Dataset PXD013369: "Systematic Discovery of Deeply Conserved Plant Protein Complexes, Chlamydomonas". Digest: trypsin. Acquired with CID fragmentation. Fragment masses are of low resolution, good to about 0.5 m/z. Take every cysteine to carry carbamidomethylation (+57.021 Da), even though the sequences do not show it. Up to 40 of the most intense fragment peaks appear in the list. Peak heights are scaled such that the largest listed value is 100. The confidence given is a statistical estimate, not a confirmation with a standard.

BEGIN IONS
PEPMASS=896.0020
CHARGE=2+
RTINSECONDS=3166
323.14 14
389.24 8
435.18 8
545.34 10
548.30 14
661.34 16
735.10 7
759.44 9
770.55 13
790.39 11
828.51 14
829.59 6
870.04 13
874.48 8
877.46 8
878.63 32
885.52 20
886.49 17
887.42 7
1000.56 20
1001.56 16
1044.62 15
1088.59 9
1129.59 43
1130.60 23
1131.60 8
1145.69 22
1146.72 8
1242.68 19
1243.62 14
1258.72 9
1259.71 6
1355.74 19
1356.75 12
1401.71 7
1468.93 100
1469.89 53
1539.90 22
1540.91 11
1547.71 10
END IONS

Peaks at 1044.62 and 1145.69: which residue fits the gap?
With a residue mass of 101.05, threonine (T) matches the gap of 101.07.

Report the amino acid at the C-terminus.
R, arginine.

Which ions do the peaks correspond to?
b3 323.14, y14++ 735.10, y7 759.44, y15++ 770.55, y8 874.48, y10 1044.62, y11 1145.69, y11 isotope 1146.72, b13-NH3 1242.68, b13-NH3 isotope 1243.62, y12 1258.72, b13 1259.71, y14 1468.93, y14 isotope 1469.89, y15 1539.90, y15 isotope 1540.91

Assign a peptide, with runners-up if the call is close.
NHAPIITGLDVGAMLIR (very strong, 99%)

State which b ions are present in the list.
b3 and b13.

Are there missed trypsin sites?
No.